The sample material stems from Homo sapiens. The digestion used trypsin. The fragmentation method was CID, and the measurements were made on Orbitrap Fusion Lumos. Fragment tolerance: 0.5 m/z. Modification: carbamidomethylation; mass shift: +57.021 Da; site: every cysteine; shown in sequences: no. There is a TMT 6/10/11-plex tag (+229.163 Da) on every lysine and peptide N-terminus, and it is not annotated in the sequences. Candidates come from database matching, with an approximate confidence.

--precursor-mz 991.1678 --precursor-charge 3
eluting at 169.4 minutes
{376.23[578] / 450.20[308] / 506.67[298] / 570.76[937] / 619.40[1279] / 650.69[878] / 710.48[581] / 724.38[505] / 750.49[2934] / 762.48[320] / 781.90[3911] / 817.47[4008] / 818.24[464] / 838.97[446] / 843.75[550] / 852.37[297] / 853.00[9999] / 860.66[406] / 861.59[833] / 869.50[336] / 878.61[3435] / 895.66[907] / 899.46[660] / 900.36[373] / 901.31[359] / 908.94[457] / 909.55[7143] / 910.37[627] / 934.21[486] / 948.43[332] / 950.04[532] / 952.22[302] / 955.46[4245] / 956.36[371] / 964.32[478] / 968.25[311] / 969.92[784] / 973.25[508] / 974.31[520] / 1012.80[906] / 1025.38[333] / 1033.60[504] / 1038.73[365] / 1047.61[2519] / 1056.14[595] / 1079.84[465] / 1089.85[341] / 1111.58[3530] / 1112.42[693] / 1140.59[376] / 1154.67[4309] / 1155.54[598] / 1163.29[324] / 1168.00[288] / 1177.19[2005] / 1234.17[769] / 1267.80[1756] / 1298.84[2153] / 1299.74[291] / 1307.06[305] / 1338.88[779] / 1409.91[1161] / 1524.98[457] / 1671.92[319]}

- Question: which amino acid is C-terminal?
  K (lysine).

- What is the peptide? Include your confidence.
  1. AVTCTHLQCFDAALYLQMNEK (99%)

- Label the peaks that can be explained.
  - 570.76: b8++
- 619.40: y3
- 650.69: b9++
- 724.38: b10++
- 750.49: y4
- 762.48: b5
- 781.90: b11++
- 817.47: b12++
- 853.00: b13++
- 861.59: y5-NH3
- 878.61: y5
- 899.46: b6
- 900.36: b6 isotope
- 909.55: b14++
- 1012.80: b7
- 1047.61: b16++
- 1111.58: b17++
- 1140.59: b8
- 1154.67: y7
- 1155.54: y7 isotope
- 1177.19: b18++
- 1234.17: b19++
- 1267.80: y8
- 1298.84: b20++
- 1338.88: y9
- 1409.91: y10
- 1524.98: y11
- 1671.92: y12